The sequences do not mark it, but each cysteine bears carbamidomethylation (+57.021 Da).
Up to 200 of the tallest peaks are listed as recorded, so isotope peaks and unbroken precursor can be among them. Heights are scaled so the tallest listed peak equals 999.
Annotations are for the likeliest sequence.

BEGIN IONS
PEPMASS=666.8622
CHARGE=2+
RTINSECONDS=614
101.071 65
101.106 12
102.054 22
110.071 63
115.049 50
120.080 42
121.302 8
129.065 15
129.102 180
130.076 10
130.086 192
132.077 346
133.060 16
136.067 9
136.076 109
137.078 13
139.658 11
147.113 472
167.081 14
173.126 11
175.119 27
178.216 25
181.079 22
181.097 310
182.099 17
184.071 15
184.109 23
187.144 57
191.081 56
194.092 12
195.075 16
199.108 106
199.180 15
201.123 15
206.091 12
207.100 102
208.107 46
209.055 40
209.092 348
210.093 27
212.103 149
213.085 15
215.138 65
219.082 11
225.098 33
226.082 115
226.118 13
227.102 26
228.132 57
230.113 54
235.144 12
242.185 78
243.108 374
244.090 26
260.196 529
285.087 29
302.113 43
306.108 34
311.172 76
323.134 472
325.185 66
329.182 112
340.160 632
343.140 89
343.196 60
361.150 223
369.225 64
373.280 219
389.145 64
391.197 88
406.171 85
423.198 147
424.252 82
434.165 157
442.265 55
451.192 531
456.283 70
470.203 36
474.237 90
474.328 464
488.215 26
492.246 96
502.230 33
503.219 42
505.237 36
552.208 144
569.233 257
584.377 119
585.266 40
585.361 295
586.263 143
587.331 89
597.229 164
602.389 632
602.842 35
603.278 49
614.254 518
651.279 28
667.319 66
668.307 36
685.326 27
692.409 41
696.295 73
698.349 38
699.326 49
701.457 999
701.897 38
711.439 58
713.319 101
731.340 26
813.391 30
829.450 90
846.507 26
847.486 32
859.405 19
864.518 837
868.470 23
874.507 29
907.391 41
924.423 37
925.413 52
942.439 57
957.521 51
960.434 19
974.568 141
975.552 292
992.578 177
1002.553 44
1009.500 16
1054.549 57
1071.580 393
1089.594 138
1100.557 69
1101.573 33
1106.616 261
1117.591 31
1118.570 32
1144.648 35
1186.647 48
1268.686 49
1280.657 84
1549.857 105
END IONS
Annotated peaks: 147.113 is y1 | 260.196 is y2 | 373.280 is y3 | 474.328 is y4 | 602.389 is y5 | 701.457 is y6 | 864.518 is y7 | 992.578 is y8 | 1106.616 is y9 | 227.102 is b2 | 731.340 is b6 | 960.434 is b8 | 129.102 is y1-H2O | 130.086 is y1-NH3 | 242.185 is y2-H2O | 584.377 is y5-H2O | 585.361 is y5-NH3 | 846.507 is y7-H2O | 847.486 is y7-NH3 | 424.252 is y7-NH3^2 | 974.568 is y8-H2O | 975.552 is y8-NH3 | 1089.594 is y9-NH3 | 1186.647 is y10-NH3 | 209.092 is b2-H2O | 323.134 is b3-H2O | 451.192 is b4-H2O | 614.254 is b5-H2O | 713.319 is b6-H2O | 942.439 is b8-H2O | 102.054 is a1 | 199.108 is a2 | 184.109 is internal-PN-CO | 187.144 is internal-TI-CO | 212.103 is internal-PN | 215.138 is internal-TI | 228.132 is internal-VQ | 230.113 is internal-QT | 243.108 is internal-NQ | 311.172 is internal-VQT-H2O | 325.185 is internal-QTI-H2O | 329.182 is internal-VQT | 340.160 is internal-PNQ | 343.196 is internal-QTI | 391.197 is internal-QYV | 406.171 is internal-NQY | 442.265 is internal-VQTI | 456.283 is internal-QTIL | 492.246 is internal-YVQT | 505.237 is internal-NQYV | 101.071 is Q immonium | 101.106 is K immonium | 136.076 is Y immonium | 137.078 is Y immonium M+1 | 210.093 is b2-H2O M+1
Proposed peptide: EPNQYVQTILK (almost certain)
Molecular formula: C60H97N15O19; Calculated mass: 1331.7085 Da; Matched intensity: 67%; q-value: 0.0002

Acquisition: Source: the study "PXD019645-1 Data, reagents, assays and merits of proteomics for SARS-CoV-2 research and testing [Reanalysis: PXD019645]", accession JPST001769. Digestion: trypsin. Instrument for these spectra: Orbitrap Fusion Lumos.